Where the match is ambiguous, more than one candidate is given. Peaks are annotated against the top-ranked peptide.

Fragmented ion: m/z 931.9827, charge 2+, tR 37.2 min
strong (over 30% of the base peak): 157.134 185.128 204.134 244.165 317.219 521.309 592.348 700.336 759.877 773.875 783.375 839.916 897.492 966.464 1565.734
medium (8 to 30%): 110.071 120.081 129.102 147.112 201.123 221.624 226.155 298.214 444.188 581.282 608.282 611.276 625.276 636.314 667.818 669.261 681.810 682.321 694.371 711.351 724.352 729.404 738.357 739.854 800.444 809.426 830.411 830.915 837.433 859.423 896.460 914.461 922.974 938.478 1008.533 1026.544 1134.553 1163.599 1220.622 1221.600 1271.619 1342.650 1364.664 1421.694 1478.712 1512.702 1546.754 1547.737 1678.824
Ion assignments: y1+ +K (147.11); y2+ +G (204.13); y3+ +I (317.22); y5+ +GF (521.31); y6+ +A (592.35); y7+ +H (729.40); y8+ +A (800.44); y9+ +P (897.49); y10+ +E (1026.54); y11+ +H (1163.60); y12+ +G (1220.62); y14+ +GS (1364.66); y15+ +G (1421.69); y15++ (711.35); y16+ +G (1478.71); y16++ (739.85); y17+ +S (1565.73); y17++ (783.38); y18+ +L (1678.82); y18++ (839.92); y19++ +L (896.46); b2+ +AL (185.13); b3+ +L (298.21); b10+ (837.43); b11+ +E (966.46); b13+ +PA (1134.55); b14+ +H (1271.62); b14++ (636.31); b15+ +A (1342.65); b16++ +G (700.34); b17+ +F (1546.75); b17++ (773.88); b18++ +I (830.41); y1-H2O+ (129.10); y10-H2O+ (1008.53); y17-H2O+ (1547.74); y18-H2O++ (830.92); a2+ (157.13); a10+ (809.43); precursor-H2O++ (922.97); internal LS (201.12); internal PAHAGF (581.28); Imm-H (110.07); Imm-F (120.08)
Peptide candidates:
1. ALLSGGGSGHEPAHAGFIGK 99%
Modified residues: none
Molecular formula: C82H127N25O25
Theoretical neutral mass: 1861.9435 Da
Matched intensity: 80%
Backbone bonds with an ion: 18 of 19
Protein: Triokinase/FMN cyclase (TKFC, Q3LXA3)
Taxon: Homo sapiens

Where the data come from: Taxonomy: Homo sapiens. Sample details: material: liver tissue; method: LC-MS/MS, Q Exactive HF. Spectra were acquired by HCD fragmentation.